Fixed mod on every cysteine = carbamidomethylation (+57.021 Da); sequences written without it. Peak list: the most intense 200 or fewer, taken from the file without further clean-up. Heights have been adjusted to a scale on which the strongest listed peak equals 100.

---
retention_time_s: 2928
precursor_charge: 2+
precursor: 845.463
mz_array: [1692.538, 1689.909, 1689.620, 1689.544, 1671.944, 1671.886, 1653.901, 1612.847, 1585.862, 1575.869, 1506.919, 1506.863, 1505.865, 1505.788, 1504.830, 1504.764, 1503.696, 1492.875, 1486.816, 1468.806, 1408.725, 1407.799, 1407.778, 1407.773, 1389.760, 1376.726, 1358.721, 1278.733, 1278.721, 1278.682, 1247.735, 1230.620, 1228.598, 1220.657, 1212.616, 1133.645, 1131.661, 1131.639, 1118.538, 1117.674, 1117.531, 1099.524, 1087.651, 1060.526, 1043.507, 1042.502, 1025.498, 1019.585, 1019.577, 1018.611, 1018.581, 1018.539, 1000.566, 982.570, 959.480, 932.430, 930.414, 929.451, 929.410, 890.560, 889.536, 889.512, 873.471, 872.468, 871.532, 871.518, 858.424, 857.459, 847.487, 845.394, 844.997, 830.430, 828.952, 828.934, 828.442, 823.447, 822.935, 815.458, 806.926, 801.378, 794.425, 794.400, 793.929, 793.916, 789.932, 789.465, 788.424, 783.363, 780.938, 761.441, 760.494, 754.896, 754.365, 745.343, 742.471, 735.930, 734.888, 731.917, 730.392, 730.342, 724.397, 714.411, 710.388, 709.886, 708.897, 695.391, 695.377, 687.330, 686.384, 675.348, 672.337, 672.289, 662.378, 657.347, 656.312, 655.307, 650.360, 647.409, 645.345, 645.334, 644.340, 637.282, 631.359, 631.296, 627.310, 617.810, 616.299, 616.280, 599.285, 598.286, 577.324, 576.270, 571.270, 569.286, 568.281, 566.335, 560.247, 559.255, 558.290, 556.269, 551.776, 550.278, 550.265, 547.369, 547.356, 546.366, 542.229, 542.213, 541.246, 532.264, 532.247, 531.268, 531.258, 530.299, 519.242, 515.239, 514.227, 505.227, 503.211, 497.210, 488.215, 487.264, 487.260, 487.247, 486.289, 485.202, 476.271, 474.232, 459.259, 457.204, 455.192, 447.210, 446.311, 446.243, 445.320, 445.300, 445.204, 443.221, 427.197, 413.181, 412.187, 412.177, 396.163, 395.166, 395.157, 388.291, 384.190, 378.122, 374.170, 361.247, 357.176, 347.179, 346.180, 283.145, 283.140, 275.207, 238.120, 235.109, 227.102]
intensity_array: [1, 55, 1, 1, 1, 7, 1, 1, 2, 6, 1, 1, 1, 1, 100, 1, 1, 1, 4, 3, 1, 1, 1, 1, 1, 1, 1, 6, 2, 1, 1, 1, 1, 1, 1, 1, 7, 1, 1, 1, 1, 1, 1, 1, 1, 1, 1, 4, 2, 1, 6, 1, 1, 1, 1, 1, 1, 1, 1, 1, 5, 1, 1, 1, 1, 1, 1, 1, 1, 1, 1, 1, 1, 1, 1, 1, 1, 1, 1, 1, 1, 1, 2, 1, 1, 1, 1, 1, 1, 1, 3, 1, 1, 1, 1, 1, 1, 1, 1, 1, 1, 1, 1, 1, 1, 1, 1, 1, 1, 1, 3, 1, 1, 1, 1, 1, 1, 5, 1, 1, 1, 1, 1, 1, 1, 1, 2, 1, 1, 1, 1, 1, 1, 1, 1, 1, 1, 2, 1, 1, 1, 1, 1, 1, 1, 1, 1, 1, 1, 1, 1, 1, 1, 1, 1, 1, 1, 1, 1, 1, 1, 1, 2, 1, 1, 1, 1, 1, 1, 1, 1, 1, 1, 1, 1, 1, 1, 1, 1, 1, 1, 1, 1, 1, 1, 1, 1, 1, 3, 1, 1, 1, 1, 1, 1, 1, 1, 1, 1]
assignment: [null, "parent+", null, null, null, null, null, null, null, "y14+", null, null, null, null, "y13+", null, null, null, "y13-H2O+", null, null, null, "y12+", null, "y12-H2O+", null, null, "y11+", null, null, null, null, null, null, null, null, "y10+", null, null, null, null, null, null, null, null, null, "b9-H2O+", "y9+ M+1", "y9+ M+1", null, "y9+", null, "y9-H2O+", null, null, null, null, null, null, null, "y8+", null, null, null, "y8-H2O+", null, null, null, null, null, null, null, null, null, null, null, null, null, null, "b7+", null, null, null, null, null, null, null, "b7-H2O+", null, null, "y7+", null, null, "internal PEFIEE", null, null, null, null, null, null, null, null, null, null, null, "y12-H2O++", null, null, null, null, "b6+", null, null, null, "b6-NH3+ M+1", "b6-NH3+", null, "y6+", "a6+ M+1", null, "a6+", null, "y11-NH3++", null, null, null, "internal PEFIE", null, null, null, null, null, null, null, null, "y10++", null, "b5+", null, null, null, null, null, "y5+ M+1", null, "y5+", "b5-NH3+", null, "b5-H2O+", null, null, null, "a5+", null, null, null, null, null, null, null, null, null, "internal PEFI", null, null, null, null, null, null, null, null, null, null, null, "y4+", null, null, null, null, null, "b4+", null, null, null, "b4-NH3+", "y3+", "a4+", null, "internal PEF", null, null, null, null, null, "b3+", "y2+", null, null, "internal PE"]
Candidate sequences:
1) NAPEFIEEITTGLKK (almost certain, 99%)
Molecular formula: C76H124N18O25
Matched intensity: 79%
Cleavages seen: 13 of 14
Residues whose order the peaks leave open: none

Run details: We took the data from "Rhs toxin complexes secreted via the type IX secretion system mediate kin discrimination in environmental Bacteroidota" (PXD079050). The specimen is from Chryseobacterium nematophagum. Sample conditions: material: culture supernatant (secreted proteins); time: overnight culture; extract: TCA precipitation. The digest was prepared with trypsin. The peptides were measured on timsTOF HT.